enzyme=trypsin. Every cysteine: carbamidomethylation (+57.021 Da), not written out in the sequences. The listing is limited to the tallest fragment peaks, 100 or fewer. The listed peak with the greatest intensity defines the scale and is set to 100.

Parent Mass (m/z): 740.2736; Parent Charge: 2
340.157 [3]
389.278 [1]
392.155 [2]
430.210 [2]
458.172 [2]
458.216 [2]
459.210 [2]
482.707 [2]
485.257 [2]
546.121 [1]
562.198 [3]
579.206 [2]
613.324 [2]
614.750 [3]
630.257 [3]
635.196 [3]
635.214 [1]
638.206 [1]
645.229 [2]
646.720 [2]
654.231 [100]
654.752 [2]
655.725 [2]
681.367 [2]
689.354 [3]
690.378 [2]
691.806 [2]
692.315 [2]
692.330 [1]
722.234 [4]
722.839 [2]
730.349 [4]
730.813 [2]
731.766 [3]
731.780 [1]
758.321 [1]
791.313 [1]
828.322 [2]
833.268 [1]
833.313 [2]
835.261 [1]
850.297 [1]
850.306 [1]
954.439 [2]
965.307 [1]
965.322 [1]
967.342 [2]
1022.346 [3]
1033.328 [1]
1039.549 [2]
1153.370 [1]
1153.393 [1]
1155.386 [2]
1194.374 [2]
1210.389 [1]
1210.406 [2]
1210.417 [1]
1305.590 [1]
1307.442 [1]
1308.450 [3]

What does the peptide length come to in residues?
The peptide has 13 residues.

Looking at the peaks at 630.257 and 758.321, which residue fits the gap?
Observed difference: 128.064. Matching residue: glutamine (Q). Residue mass: 128.059.

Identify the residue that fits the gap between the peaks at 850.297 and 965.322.
Between the peaks lies a gap of 115.025, matching aspartate (D), for which the residue mass is 115.027.

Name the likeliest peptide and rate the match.
TAPGMGDQSGCY[Phospho]R
How sure: firm, 99%
Close rivals: none

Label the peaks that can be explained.
635.20 -> y4+, 722.23 -> y5+ +S, 850.30 -> y6+ +Q, 965.32 -> y7+ +D, 1022.35 -> y8+ +G, 1153.37 -> y9+ +M, 1210.41 -> y10+ +G, 1307.44 -> y11+ +P, 654.23 -> y11++, 630.26 -> b7+, 758.32 -> b8+ +Q, 833.27 -> y6-NH3+, 645.23 -> y11-H2O++, 828.32 -> b9-NH3+, 731.77 -> precursor-NH3++, 458.17 -> internal-PGMGD

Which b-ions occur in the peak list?
b7 and b8.

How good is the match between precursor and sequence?
The calculated m/z equals 740.2733; accordingly, the error equals +0.5 ppm.